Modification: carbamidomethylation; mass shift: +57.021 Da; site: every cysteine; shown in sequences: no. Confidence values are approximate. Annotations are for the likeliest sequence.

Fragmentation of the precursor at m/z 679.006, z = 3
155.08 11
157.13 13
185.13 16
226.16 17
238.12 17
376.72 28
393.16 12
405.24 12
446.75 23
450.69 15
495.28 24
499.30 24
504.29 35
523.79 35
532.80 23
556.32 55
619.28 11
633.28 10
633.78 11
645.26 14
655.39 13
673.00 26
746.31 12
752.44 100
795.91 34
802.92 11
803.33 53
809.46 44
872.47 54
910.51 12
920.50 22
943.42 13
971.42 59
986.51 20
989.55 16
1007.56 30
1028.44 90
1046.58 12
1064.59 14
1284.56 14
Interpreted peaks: 499.30 -> y5; 556.32 -> y6 +G; 655.39 -> y7 +V; 752.44 -> y8 +P; 376.72 -> y8++; 809.46 -> y9 +G; 405.24 -> y9++; 910.51 -> y10 +T; 1007.56 -> y11 +P; 504.29 -> y11++; 1064.59 -> y12 +G; 532.80 -> y12++; 645.26 -> b6; 746.31 -> b7 +T; 803.33 -> b8 +G; 450.69 -> b9++ +P; 971.42 -> b10 +A; 1028.44 -> b11 +G; 446.75 -> y10-H2O++; 989.55 -> y11-H2O; 495.28 -> y11-H2O++; 1046.58 -> y12-H2O; 523.79 -> y12-H2O++; 393.16 -> b8-H2O++; 633.28 -> b14-H2O++; 943.42 -> a10; 673.00 -> prec-H2O+++; 155.08 -> GP internal; 633.78 -> b14-H2O++ isotope
Match: [+43.0058]-SGDRGETGPAGPTGPVGPVGAR 99%
Cleavages seen: 12 of 21
Observed mass: 2033.996 Da
Order taken from the database: S1-E6, P18-R22

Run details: Material from Homo sapiens was analysed. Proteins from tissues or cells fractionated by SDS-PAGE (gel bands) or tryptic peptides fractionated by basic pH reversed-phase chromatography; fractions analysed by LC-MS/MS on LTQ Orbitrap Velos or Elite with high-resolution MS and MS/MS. Conditions of this sample: clinical group: histologically normal; time: adult; material: esophagus; extract: basic reversed-phase peptide fractionation; method: basic reversed-phase fractionation, LTQ Orbitrap Velos; fraction: 17. Fragmentation was done with HCD.